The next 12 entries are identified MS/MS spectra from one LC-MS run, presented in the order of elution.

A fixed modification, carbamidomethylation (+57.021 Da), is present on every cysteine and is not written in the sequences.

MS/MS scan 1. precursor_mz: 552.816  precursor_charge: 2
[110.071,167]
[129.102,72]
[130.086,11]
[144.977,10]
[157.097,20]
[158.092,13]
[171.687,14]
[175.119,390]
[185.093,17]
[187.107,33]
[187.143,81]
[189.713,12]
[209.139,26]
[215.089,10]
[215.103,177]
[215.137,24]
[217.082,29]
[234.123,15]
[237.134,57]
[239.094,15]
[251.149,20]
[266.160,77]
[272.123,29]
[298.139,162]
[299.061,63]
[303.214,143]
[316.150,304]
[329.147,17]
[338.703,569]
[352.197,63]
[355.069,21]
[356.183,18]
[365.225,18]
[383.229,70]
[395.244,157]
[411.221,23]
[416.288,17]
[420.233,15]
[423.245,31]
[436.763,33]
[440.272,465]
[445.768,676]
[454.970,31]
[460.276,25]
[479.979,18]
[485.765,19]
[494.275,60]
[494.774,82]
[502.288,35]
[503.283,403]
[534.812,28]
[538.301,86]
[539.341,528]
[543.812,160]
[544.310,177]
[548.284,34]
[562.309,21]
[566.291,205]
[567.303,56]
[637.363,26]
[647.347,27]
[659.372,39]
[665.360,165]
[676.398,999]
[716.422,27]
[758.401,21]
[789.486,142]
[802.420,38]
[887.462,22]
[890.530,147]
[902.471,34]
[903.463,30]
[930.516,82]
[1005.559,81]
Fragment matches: 175.119 y1 +R, 303.214 y2 +K, 440.272 y3 +H, 539.341 y4 +V, 676.398 y5 +H, 338.703 y5++, 789.486 y6 +I, 395.244 y6++, 890.530 y7 +T, 445.768 y7++, 1005.559 y8 +D, 503.283 y8++, 215.103 b2 +VD, 316.150 b3 +T, 566.291 b5 +IH, 665.360 b6 +V, 802.420 b7 +H, 930.516 b8 +K, 158.092 y1-NH3, 423.245 y3-NH3, 659.372 y5-NH3, 436.763 y7-H2O++, 494.275 y8-H2O++, 494.774 y8-NH3++, 298.139 b3-H2O, 411.221 b4-H2O, 548.284 b5-H2O, 647.347 b6-H2O, 187.107 a2, 538.301 a5, 637.363 a6, 543.812 precursor-H2O++, 187.143 TI-CO internal, 209.139 HV-CO internal, 215.137 TI internal, 217.082 DT internal, 237.134 HV internal, 251.149 IH internal, 266.160 HK internal, 352.197 TIH internal, 502.288 HVHK internal, 110.071 imm(H), 544.310 precursor-H2O++ M+1
Best hit: VDTIHVHKR - confident, 99%
Order taken from the database: none

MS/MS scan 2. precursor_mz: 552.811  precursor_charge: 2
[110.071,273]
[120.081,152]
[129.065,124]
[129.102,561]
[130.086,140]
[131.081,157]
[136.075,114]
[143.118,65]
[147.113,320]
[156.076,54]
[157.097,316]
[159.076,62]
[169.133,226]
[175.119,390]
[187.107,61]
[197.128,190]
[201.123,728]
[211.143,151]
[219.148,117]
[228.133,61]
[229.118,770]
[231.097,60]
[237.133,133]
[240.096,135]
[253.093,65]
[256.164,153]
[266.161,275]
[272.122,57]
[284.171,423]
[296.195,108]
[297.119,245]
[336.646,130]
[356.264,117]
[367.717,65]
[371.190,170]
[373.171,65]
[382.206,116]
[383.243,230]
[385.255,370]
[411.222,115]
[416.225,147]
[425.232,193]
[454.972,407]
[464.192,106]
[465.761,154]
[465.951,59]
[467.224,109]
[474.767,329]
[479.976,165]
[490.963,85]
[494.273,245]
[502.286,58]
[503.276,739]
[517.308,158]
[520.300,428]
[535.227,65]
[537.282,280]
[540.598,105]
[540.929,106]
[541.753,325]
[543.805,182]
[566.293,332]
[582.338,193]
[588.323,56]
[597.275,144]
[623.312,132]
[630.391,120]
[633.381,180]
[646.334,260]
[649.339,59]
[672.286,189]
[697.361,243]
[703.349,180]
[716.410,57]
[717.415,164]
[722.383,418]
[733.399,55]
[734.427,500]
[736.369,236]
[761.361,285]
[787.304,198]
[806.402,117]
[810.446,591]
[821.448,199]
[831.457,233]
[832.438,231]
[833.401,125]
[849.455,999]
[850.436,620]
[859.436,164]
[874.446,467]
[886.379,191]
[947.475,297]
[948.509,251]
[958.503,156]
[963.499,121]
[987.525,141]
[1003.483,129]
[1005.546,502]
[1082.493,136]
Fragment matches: 147.113 y1 +K, 284.171 y2 +H, 383.243 y3 +V, 520.300 y4 +H, 633.381 y5 +I, 734.427 y6 +T, 367.717 y6++, 849.455 y7 +D, 425.232 y7++, 948.509 y8 +V, 474.767 y8++, 1005.546 y9 +G, 503.276 y9++, 157.097 b2 +VG, 256.164 b3 +V, 371.190 b4 +D, 722.383 b7 +TIH, 821.448 b8 +V, 411.222 b8++, 958.503 b9 +H, 130.086 y1-NH3, 266.161 y2-H2O, 502.286 y4-H2O, 716.410 y6-H2O, 831.457 y7-H2O, 832.438 y7-NH3, 416.225 y7-H2O++, 465.761 y8-H2O++, 987.525 y9-H2O, 494.273 y9-H2O++, 129.102 a2, 543.805 precursor-H2O++, 237.133 HV internal, 272.122 GVD internal, 373.171 GVDT internal, 467.224 DTIH internal, 110.071 imm(H)
Best hit: VGVDTIHVHK - confident, 99%
Order taken from the database: none

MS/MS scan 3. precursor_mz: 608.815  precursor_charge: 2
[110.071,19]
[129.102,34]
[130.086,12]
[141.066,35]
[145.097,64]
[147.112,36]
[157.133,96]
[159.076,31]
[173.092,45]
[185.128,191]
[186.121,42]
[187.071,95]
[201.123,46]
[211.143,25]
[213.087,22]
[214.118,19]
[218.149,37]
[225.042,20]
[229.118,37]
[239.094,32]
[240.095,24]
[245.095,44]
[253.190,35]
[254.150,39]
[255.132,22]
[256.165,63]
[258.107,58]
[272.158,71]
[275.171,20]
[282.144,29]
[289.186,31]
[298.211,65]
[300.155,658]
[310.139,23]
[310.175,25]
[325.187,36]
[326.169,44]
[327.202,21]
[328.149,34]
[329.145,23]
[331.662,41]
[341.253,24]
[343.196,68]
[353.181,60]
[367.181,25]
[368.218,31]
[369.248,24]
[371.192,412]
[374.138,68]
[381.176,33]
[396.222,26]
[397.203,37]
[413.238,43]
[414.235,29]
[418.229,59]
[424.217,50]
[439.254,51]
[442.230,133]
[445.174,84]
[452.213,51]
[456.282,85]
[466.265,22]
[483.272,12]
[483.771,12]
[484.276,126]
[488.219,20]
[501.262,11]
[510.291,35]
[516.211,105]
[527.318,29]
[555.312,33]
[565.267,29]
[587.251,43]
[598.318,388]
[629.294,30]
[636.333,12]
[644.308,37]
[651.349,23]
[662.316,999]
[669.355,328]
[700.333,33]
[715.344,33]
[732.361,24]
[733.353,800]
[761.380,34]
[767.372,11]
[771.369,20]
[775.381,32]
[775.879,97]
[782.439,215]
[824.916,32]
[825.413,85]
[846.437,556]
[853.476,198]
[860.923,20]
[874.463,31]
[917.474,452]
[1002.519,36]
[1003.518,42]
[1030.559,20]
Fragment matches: 147.112 y1 +K, 218.149 y2 +A, 289.186 y3 +A, 418.229 y4 +E, 565.267 y5 +M[Oxidation], 662.316 y6 +P, 331.662 y6++, 733.353 y7 +A, 367.181 y7++, 846.437 y8 +L, 917.474 y9 +A, 1030.559 y10 +I, 187.071 b2 +AD, 300.155 b3 +I, 371.192 b4 +A, 484.276 b5 +L, 555.312 b6 +A, 129.102 y1-H2O, 130.086 y1-NH3, 201.123 y2-NH3, 501.262 y5-CH4SO, 598.318 y6-CH4SO, 644.308 y6-H2O, 669.355 y7-CH4SO, 715.344 y7-H2O, 782.439 y8-CH4SO, 853.476 y9-CH4SO, 282.144 b3-H2O, 353.181 b4-H2O, 466.265 b5-H2O, 159.076 a2, 272.158 a3, 343.196 a4, 456.282 a5, 527.318 a6, 157.133 IA-CO internal, 185.128 IA internal, 229.118 DI internal, 245.095 PM[Oxidation] internal, 256.165 ALA internal, 298.211 IAL internal, 369.248 IALA internal, 374.138 PM[Oxidation]E internal, 413.238 DIAL internal, 445.174 APM[Oxidation]E internal, 516.211 PM[Oxidation]EAA internal
Best hit: ADIALAPM[Oxidation]EAAK - confident, 99%
Order taken from the database: A1-D2

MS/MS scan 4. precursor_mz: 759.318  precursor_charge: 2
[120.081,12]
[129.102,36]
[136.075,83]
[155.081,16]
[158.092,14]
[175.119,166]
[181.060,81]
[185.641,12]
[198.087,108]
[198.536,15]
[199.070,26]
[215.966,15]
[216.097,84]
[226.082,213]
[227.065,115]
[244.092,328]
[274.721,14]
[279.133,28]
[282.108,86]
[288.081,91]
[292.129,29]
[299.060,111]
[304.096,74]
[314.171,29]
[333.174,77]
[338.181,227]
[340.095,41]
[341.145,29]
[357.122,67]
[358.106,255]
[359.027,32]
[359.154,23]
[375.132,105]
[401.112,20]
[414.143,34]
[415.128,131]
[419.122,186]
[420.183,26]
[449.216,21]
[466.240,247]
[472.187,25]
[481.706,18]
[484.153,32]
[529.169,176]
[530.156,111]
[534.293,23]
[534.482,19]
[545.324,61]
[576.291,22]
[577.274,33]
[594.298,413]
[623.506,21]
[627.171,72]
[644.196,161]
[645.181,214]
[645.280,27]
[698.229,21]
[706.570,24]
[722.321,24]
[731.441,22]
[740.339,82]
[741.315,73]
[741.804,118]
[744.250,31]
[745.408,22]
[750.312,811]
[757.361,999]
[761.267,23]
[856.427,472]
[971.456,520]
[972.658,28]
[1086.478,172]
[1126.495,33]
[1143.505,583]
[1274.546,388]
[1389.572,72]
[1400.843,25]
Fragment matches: 175.119 y1 +R, 338.181 y2 +Y, 466.240 y3 +Q, 594.298 y4 +Q, 757.361 y5 +Y, 856.427 y6 +V, 971.456 y7 +D, 1086.478 y8 +D, 1143.505 y9 +G, 1274.546 y10 +M, 1389.572 y11 +D, 244.092 b2 +QD, 375.132 b3 +M, 158.092 y1-NH3, 449.216 y3-NH3, 576.291 y4-H2O, 577.274 y4-NH3, 740.339 y5-NH3, 226.082 b2-H2O, 227.065 b2-NH3, 357.122 b3-H2O, 358.106 b3-NH3, 414.143 b4-H2O, 415.128 b4-NH3, 529.169 b5-H2O, 530.156 b5-NH3, 644.196 b6-H2O, 645.181 b6-NH3, 744.250 b7-NH3, 216.097 a2, 750.312 precursor-H2O++, 288.081 GDD internal, 292.129 YQ internal, 304.096 DMG internal, 419.122 DMGD internal, 420.183 YQQ internal, 136.075 imm(Y)
Best hit: QDMGDDVYQQYR - confident, 99%
Order taken from the database: none

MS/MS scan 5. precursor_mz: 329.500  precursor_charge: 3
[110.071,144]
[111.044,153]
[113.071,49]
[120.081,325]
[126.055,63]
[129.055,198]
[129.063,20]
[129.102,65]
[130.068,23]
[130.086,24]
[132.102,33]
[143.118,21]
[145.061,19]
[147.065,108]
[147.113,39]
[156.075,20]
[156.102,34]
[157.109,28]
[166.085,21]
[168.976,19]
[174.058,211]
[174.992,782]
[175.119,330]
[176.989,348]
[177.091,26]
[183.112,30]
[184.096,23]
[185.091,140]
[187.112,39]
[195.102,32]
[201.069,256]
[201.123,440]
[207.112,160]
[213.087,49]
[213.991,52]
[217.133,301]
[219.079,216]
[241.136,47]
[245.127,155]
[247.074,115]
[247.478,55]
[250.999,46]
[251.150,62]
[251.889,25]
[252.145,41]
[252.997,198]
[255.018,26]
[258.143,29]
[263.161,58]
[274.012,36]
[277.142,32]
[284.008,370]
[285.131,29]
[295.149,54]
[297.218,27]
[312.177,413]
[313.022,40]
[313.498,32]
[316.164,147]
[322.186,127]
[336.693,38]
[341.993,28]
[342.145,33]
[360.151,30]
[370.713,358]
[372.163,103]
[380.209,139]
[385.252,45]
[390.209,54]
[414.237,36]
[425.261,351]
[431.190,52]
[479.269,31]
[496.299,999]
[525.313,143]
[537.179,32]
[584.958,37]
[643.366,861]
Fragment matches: 175.119 y1 +R, 312.177 y2 +H, 425.261 y3 +I, 496.299 y4 +A, 643.366 y5 +F, 322.186 y5++, 370.713 y6++ +P, 247.478 y6+++, 247.074 b2 +MD, 157.109 y1-H2O, 295.149 y2-NH3, 479.269 y4-NH3, 219.079 a2, 185.091 DP-CO internal, 213.087 DP internal, 217.133 PF-CO internal, 245.127 PF internal, 251.150 IH internal, 316.164 PFA internal, 431.190 DPFA internal, 110.071 imm(H), 120.081 imm(F)
Best hit: MDPFAIHR - confident, 99%
Order taken from the database: M1-D2

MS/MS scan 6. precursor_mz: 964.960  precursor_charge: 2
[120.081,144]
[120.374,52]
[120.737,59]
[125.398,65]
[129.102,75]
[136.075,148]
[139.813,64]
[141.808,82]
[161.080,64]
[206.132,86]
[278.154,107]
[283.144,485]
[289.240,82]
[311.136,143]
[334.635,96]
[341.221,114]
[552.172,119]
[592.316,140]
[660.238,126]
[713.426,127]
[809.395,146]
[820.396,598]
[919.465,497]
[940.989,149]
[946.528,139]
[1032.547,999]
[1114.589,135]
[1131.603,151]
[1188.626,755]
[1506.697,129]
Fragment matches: 278.154 y2 +MK, 592.316 y5 +KGE, 820.396 y7 +NN, 919.465 y8 +V, 1032.547 y9 +I, 1131.603 y10 +V, 1188.626 y11 +G, 809.395 y15++, 311.136 b2 +YF, 129.102 y1-H2O, 1114.589 y10-NH3, 283.144 a2, 120.081 imm(F), 136.075 imm(Y)
Best hit: YFEDNAGVIVNNKGEMK isolated at M+1 - probable, 85%; alternatively something unlisted - unlikely, 15%
Order taken from the database: Y1-F2, E3-A6, K13-E15, M16-K17

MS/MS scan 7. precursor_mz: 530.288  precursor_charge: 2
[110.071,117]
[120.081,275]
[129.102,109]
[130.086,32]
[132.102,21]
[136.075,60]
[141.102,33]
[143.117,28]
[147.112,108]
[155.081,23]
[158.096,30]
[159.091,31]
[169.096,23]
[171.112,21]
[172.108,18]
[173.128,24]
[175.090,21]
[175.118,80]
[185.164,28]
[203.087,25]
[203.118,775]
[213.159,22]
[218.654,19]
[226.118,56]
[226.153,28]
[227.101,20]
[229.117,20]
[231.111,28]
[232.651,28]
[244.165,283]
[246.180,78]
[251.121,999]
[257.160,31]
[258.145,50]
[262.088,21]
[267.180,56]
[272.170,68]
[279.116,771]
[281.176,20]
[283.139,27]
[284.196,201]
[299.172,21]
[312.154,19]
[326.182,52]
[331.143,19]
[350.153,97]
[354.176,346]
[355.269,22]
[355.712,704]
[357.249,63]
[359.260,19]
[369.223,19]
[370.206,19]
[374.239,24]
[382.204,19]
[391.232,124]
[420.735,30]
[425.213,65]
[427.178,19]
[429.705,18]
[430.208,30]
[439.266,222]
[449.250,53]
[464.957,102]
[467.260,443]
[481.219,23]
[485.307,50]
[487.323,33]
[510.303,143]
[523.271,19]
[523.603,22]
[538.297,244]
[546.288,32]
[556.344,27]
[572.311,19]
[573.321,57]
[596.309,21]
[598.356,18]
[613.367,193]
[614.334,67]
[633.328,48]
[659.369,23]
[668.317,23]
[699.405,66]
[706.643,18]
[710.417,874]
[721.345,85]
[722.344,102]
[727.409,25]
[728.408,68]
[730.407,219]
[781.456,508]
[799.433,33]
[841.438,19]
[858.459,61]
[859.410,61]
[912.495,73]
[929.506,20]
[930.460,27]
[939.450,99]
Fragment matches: 147.112 y1 +K, 244.165 y2 +P, 357.249 y3 +I, 485.307 y5 +GA, 556.344 y6 +A, 613.367 y7 +G, 710.417 y8 +P, 355.712 y8++, 781.456 y9 +A, 391.232 y9++, 912.495 y10 +M, 279.116 b2 +FM, 350.153 b3 +A, 129.102 y1-H2O, 130.086 y1-NH3, 226.153 y2-H2O, 251.121 a2, 141.102 AP-CO internal, 155.081 PG internal, 169.096 AP internal, 226.118 APG internal, 283.139 PGAG internal, 354.176 PGAGA internal, 467.260 PGAGAI internal, 120.081 imm(F)
Best hit: FMAPGAGAIPK - confident, 99%
Order taken from the database: G7-A8

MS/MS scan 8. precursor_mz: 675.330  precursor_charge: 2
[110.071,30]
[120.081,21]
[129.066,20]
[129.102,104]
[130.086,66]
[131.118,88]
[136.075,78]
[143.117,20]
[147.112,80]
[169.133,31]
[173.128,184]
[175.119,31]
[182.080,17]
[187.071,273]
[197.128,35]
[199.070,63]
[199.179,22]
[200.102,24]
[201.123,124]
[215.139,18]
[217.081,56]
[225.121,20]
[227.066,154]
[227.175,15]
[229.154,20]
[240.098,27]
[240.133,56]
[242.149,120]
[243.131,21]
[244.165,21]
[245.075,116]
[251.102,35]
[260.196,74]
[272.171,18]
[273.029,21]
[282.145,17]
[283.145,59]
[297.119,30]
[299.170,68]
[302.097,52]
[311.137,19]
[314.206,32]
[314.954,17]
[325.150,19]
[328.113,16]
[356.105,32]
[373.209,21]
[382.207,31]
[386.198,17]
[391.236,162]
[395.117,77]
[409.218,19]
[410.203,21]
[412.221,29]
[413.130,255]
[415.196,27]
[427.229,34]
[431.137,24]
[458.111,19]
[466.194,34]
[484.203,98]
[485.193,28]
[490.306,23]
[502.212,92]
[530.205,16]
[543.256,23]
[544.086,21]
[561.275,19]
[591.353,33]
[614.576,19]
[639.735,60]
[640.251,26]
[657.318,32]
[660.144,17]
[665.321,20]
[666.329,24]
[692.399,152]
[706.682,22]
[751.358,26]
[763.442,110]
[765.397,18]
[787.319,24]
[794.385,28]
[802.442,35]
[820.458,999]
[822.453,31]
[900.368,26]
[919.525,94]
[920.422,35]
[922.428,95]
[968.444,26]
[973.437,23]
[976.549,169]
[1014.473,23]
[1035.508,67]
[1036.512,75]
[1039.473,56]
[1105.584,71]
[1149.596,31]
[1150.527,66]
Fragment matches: 147.112 y1 +K, 260.196 y2 +L, 391.236 y3 +M, 490.306 y4 +V, 591.353 y5 +T, 692.399 y6 +T, 763.442 y7 +A, 820.458 y8 +G, 919.525 y9 +V, 976.549 y10 +G, 1105.584 y11 +E, 245.075 b2 +ED, 431.137 b4 +EG, 530.205 b5 +V, 129.102 y1-H2O, 130.086 y1-NH3, 802.442 y8-H2O, 227.066 b2-H2O, 356.105 b3-H2O, 413.130 b4-H2O, 640.251 b7-H2O, 217.081 a2, 502.212 a5, 666.329 precursor-H2O++, 129.066 GA internal, 173.128 TV-CO internal, 187.071 EG internal, 201.123 TV internal, 302.097 DEG internal, 373.209 ATTV internal
Best hit: EDEGVGATTVMLK - probable, 90%
Order taken from the database: E1-D2

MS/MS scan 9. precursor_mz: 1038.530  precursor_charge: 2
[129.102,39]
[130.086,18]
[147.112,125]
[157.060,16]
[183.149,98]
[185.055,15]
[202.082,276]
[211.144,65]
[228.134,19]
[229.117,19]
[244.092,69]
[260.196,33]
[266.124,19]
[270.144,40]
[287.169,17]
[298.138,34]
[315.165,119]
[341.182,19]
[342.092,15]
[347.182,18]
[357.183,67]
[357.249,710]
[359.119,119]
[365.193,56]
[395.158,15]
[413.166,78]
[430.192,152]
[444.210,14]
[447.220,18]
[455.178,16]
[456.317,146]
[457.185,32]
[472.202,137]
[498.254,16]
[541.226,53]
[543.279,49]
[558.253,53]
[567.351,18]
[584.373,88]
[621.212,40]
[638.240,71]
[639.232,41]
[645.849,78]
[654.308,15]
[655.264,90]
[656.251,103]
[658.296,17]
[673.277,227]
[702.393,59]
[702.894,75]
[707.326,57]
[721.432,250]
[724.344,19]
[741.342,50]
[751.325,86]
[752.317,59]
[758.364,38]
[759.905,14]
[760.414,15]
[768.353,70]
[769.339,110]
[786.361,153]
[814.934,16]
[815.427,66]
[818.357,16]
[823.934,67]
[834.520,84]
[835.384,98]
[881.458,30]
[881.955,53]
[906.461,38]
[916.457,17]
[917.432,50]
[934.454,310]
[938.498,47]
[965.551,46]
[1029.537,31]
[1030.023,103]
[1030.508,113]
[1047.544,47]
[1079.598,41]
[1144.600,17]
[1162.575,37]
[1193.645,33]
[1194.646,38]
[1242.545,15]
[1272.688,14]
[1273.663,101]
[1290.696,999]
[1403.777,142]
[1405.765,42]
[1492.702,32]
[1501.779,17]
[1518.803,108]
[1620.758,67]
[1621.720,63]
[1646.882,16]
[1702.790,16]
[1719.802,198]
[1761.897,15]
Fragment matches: 147.112 y1 +K, 260.196 y2 +I, 357.249 y3 +P, 456.317 y4 +V, 584.373 y5 +Q, 721.432 y6 +H, 834.520 y7 +I, 965.551 y8 +M, 1079.598 y9 +N, 1193.645 y10 +N, 1290.696 y11 +P, 645.849 y11++, 1403.777 y12 +L, 702.393 y12++, 1518.803 y13 +D, 759.905 y13++, 1646.882 y14 +Q, 823.934 y14++, 1761.897 y15 +D, 881.458 y15++, 202.082 b2 +SN, 315.165 b3 +L, 430.192 b4 +D, 558.253 b5 +Q, 673.277 b6 +D, 786.361 b7 +L, 1242.545 b11, 1620.758 b14 +IHQ, 1719.802 b15 +V, 129.102 y1-H2O, 130.086 y1-NH3, 567.351 y5-NH3, 1273.663 y11-NH3, 1501.779 y13-NH3, 814.934 y14-H2O++, 815.427 y14-NH3++, 185.055 b2-NH3, 298.138 b3-NH3, 413.166 b4-NH3, 541.226 b5-NH3, 655.264 b6-H2O, 656.251 b6-NH3, 768.353 b7-H2O, 769.339 b7-NH3, 1702.790 b15-NH3, 287.169 a3, 758.364 a7, 1030.023 precursor-NH3++, 183.149 LP-CO internal, 211.144 LP internal, 228.134 NL internal, 229.117 LD internal, 244.092 DQ internal, 266.124 HQ internal, 359.119 DQD internal, 365.193 HQV internal, 457.185 PNNM internal, 472.202 LDQD internal, 707.326 PNNMIH internal, 702.894 y12++ M+1, 881.955 y15++ M+1, 1194.646 y10 M+1
Best hit: SNLDQDLPNNMIHQVPIK - confident, 99%
Order taken from the database: S1-N2

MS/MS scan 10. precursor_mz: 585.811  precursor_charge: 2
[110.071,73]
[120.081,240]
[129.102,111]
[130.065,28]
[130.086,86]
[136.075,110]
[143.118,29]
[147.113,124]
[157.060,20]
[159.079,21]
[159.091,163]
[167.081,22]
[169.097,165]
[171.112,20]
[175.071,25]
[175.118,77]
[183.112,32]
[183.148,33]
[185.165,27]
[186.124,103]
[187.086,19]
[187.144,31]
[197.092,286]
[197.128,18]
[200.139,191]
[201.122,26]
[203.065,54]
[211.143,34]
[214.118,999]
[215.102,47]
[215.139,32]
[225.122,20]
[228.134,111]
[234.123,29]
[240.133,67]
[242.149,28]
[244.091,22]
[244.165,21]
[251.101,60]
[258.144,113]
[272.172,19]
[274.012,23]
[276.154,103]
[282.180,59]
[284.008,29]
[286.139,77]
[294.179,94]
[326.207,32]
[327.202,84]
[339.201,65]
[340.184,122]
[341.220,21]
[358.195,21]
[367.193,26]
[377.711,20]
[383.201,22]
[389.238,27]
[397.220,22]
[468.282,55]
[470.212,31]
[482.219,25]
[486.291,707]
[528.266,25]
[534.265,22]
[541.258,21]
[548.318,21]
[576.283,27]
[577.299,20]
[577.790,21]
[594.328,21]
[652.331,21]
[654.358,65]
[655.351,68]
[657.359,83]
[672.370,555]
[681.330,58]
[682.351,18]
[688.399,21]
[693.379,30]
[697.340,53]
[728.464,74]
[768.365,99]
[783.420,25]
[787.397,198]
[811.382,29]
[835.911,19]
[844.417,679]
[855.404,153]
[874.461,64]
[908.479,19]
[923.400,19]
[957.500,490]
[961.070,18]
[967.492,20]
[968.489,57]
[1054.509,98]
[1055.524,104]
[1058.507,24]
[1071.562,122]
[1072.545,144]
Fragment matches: 147.113 y1 +K, 276.154 y2 +E, 389.238 y3 +L, 486.291 y4 +P, 672.370 y5 +W, 787.397 y6 +D, 844.417 y7 +G, 957.500 y8 +L, 214.118 b2 +VN, 327.202 b3 +L, 129.102 y1-H2O, 130.086 y1-NH3, 258.144 y2-H2O, 468.282 y4-H2O, 654.358 y5-H2O, 1054.509 y9-NH3, 197.092 b2-NH3, 367.193 b4-NH3, 482.219 b5-NH3, 186.124 a2, 577.299 precursor-NH3++, 143.118 LG-CO internal, 171.112 LG internal, 183.148 PL-CO internal, 200.139 NL-CO internal, 211.143 PL internal, 228.134 NL internal, 286.139 LGD internal, 340.184 PLE internal, 397.220 WPL internal, 159.091 imm(W)
Best hit: VNLGDWPLEK - confident, 99%
Order taken from the database: V1-N2

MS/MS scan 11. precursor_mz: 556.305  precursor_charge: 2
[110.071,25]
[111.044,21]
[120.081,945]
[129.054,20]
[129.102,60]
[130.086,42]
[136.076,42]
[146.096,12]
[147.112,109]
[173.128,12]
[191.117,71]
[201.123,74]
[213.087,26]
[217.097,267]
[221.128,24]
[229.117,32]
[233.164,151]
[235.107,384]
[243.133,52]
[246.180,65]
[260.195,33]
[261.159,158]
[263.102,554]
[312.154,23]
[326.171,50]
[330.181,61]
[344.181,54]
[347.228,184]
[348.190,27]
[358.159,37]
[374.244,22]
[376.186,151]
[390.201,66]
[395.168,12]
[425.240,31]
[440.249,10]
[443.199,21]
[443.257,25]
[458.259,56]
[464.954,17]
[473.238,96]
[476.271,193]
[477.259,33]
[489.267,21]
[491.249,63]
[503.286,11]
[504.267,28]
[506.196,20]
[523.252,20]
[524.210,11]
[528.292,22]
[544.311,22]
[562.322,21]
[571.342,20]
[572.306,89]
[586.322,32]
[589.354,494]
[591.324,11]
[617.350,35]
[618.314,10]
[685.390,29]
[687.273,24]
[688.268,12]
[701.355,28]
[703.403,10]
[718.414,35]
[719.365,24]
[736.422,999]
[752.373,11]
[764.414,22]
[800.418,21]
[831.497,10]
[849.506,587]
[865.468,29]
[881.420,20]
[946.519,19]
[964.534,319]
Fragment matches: 147.112 y1 +K, 246.180 y2 +V, 347.228 y3 +T, 476.271 y4 +E, 589.354 y5 +L, 736.422 y6 +F, 849.506 y7 +I, 964.534 y8 +D, 263.102 b2 +FD, 376.186 b3 +I, 523.252 b4 +F, 129.102 y1-H2O, 130.086 y1-NH3, 458.259 y4-H2O, 571.342 y5-H2O, 718.414 y6-H2O, 831.497 y7-H2O, 946.519 y8-H2O, 235.107 a2, 348.190 a3, 173.128 TV-CO internal, 201.123 TV internal, 229.117 DI internal, 233.164 IF-CO internal, 243.133 LE internal, 261.159 IF internal, 326.171 LET-H2O internal, 344.181 LET internal, 374.244 IFL internal, 390.201 FLE internal, 489.267 DIFL internal, 491.249 FLET internal, 503.286 IFLE internal, 120.081 imm(F)
Best hit: FDIFLETVK - confident, 99%
Order taken from the database: none

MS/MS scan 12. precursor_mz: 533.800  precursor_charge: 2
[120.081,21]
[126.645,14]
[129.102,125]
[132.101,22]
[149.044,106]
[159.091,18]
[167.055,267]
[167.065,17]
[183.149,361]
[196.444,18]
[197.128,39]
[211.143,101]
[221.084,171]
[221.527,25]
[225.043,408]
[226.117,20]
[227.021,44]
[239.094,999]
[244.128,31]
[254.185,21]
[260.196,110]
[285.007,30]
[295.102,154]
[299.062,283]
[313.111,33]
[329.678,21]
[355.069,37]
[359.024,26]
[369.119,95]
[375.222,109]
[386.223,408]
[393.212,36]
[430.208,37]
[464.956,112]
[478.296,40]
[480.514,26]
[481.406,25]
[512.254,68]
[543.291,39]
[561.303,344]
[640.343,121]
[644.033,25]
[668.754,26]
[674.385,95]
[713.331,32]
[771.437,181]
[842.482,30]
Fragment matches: 132.101 y1 +L, 260.196 y2 +K, 375.222 y3 +D, 561.303 y4 +W, 674.385 y5 +I, 771.437 y6 +P, 386.223 y6++, 842.482 y7 +A, 393.212 b4, 543.291 y4-H2O, 197.128 a2, 430.208 WDK internal, 640.343 PIWDK internal, 159.091 imm(W)
Best hit: [Gln->pyro-Glu]-QLAPIWDKL - confident, 99%
Order taken from the database: Q1-L2

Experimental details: Biological source: Homo sapiens. Fragmentation method: HCD.